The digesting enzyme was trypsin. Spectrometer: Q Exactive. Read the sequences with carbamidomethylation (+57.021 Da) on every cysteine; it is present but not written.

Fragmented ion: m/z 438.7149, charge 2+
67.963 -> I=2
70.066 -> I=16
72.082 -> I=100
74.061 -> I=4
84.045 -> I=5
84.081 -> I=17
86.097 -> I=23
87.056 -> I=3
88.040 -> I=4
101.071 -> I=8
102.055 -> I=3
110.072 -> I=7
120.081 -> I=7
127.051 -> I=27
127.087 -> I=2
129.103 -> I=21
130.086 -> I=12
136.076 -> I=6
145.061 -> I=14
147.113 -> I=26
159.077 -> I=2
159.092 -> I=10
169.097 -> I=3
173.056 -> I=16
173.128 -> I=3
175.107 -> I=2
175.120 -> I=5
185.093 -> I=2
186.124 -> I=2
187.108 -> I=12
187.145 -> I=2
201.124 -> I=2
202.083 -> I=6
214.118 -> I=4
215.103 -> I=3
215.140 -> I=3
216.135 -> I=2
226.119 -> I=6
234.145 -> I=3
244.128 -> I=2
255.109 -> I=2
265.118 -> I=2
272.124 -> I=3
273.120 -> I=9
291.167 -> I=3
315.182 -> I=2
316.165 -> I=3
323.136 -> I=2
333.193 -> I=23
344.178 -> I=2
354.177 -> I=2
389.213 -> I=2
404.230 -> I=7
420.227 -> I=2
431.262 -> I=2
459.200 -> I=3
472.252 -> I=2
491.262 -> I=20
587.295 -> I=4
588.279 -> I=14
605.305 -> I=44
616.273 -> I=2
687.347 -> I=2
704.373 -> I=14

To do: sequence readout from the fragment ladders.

The 2+ precursor at m/z 438.7149 corresponds to a neutral mass of 875.415 Da.

y series, read from the C-terminus, starting from water plus a proton (19.018):
y1 147.113: +128.095 = K
y2 333.193: +186.080 = W
y3 404.230: +71.037 = A
y4 491.262: +87.032 = S
y5 605.305: +114.043 = N
y6 704.373: +99.068 = V
The last y ion falls 172.05 short of MH+, which corresponds to possibly D + G (order not shown)

For the b series, read from the N-terminus and start from a proton (1.007):
b2 173.056: +172.049 = possibly D + G (order not shown)
b3 272.124: +99.068 = V

Result: (172.049 Da)VNSAWK, incomplete where a mass is shown.

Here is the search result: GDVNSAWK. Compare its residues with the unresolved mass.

The gap of 172.049 is GD, calculated 172.048.
Whole peptide: calculated 875.414 Da, measured 875.415.

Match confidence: firm
Labelled peaks: 72.082 imm V | 84.081 imm K-NH3 | 87.056 imm N | 88.040 imm D | 129.103 y1-H2O | 130.086 y1-NH3 | 145.061 a2 | 147.113 y1 | 159.077 internal-SA | 159.092 imm W | 173.056 b2 | 186.124 internal-VN-CO | 187.108 internal-DV-CO | 202.083 internal-NS | 214.118 internal-VN | 215.103 internal-DV | 244.128 a3 | 255.109 internal-NSA-H2O | 272.124 b3 | 273.120 internal-NSA | 315.182 y2-H2O | 316.165 y2-NH3 | 333.193 y2 | 344.178 y6-NH3++ | 404.230 y3 | 459.200 internal-NSAW | 491.262 y4 | 587.295 y5-H2O | 588.279 y5-NH3 | 605.305 y5 | 687.347 y6-NH3 | 704.373 y6